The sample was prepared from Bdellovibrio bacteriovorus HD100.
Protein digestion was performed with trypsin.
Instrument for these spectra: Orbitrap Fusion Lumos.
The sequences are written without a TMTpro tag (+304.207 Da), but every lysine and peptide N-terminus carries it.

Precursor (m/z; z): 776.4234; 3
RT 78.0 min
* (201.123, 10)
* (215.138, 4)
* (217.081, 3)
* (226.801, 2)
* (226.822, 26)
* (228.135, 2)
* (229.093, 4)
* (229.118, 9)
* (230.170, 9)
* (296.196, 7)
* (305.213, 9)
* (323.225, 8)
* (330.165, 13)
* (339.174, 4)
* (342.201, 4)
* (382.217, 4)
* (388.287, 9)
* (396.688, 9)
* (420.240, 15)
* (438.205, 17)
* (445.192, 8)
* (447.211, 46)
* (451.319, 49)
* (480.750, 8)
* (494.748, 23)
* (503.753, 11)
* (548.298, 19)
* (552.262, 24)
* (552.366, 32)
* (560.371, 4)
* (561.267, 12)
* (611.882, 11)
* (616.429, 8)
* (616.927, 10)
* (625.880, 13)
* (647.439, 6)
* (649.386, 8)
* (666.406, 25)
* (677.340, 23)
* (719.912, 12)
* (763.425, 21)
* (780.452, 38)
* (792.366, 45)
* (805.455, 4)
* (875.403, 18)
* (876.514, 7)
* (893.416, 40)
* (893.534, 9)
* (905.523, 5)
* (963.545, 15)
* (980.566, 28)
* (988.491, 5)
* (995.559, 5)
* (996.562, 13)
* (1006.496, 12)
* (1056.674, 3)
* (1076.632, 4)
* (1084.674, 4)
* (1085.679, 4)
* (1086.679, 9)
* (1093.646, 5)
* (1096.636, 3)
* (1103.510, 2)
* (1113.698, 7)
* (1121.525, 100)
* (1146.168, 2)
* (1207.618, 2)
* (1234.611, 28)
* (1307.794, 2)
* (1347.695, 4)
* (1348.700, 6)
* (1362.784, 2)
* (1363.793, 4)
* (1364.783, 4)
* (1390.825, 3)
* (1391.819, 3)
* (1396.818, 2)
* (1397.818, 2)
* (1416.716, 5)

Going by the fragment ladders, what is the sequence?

A neutral mass of 2326.248 Da follows from the precursor at m/z 776.4234 with charge 3+.

Here is the y series, read from the C-terminus and starting from water plus a proton (19.018):
y1 451.319: +432.301 = K(+304.21)
y2 552.366: +101.047 = T
y3 666.406: +114.040 = N
y4 780.452: +114.046 = N
y5 893.534: +113.082 = L/I
y6 980.566: +87.032 = S
y7 1093.646: +113.080 = L/I
Between the last y ion and the whole peptide (MH+): 1233.61 = a stretch that the mass alone does not identify

The b series goes from the N-terminus, and its starting value is a proton (1.007):
b1 420.240: +419.233 = D with the terminal +304.21
b2 548.298: +128.058 = Q
b3 677.340: +129.042 = E
b4 792.366: +115.026 = D
b5 893.416: +101.050 = T
b6 1006.496: +113.080 = L/I
b7 1121.525: +115.029 = D
b8 1234.611: +113.086 = L/I
b9 1347.695: +113.084 = L/I

Peptide: DQEDTLDLISLNNTK | calculated mass: 2326.251 Da. The steps do not tell L from I, so the letters chosen there are not shown by the ladders.

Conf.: 99%
Explained peaks: 201.123: int. IS; 215.138: int. TL; 217.081: int. DT; 228.135: int. LN; 229.093: int. NN; 229.118: int. LD; 305.213: tag ion; 330.165: int. DTL; 342.201: int. LDL; 382.217: y4-NH3++; 420.240: b1+; 445.192: int. DTLD; 451.319: y1+; 548.298: b2+; 552.366: y2+; 649.386: y3-NH3+; 666.406: y3+; 677.340: b3+; 763.425: y4-NH3+; 780.452: y4+; 792.366: b4+; 875.403: b5-H2O+; 876.514: y5-NH3+; 893.416: b5+; 893.534: y5+; 963.545: y6-NH3+; 980.566: y6+; 988.491: b6-H2O+; 1006.496: b6+; 1076.632: y7-NH3+; 1093.646: y7+; 1103.510: b7-H2O+; 1121.525: b7+; 1234.611: b8+; 1347.695: b9+; 1348.700: b9+ isotope; 1416.716: b10-H2O+